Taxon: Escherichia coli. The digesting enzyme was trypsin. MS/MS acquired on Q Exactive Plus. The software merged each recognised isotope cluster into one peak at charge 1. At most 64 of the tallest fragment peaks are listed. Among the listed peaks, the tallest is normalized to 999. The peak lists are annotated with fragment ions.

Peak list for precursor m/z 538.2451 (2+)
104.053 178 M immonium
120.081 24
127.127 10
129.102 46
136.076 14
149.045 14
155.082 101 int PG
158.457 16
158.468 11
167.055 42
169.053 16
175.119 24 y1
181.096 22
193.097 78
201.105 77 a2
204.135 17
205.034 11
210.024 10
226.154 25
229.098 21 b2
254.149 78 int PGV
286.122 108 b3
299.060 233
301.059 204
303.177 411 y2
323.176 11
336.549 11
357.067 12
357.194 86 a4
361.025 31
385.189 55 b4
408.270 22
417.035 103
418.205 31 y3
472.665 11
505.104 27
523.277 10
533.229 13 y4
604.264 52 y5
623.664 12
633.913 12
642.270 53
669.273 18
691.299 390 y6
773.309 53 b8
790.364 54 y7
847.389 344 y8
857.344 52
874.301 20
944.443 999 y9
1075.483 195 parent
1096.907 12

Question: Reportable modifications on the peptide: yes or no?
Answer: The answer is no.

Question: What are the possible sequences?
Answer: MPGVSADDQR
Certainty: 99%
Not ruled out: -

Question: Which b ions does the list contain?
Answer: b2, b3, b4 and b8.

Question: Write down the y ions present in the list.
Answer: y1, y2, y3, y4, y5, y6, y7, y8 and y9.

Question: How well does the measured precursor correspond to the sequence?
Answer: The computed m/z is 538.2455; the error is therefore -0.7 ppm.

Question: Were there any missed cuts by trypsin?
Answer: None.